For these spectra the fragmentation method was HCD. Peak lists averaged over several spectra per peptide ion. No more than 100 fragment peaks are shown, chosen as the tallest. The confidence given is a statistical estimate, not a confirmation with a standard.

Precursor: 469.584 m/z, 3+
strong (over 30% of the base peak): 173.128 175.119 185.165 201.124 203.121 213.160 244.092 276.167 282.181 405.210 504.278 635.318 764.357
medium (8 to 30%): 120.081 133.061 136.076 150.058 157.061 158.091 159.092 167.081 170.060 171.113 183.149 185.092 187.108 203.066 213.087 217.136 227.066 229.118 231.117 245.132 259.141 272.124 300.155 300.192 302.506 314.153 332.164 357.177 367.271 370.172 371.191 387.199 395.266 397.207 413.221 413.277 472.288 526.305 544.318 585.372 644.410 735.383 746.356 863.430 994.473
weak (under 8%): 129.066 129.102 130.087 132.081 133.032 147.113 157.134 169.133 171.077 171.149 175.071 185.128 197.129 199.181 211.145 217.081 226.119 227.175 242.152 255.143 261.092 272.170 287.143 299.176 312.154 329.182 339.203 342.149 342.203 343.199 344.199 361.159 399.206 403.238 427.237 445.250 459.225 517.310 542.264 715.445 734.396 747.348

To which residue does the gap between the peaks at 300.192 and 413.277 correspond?
They sit 113.085 apart, and that matches leucine or isoleucine (L/I) (residue mass 113.084).

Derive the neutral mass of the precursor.
Multiplying (m/z − 1.00728) by 3 gives a neutral mass of 1405.730 Da.

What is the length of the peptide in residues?
Number of residues: 12.

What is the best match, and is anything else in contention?
IVSIMVEMVETR
Certainty: 99%
Also possible: none

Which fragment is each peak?
175.119 y1
276.167 y2
405.210 y3
504.278 y4
635.318 y5
764.357 y6
863.430 y7
994.473 y8
213.160 b2
300.192 b3
413.277 b4
544.318 b5
158.091 y1-NH3
259.141 y2-NH3
387.199 y3-H2O
746.356 y6-H2O
282.181 b3-H2O
395.266 b4-H2O
526.305 b5-H2O
185.165 a2
173.128 internal-SI-CO
187.108 internal-VS
201.124 internal-SI
203.121 internal-MV-CO
217.136 internal-IM-CO
229.118 internal-VE
231.117 internal-MV
245.132 internal-IM
261.092 internal-EM
314.153 internal-SIM-H2O
332.164 internal-SIM
344.199 internal-IMV
459.225 internal-VEMV
747.348 y6-H2O iso1

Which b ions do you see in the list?
b2, b3, b4 and b5.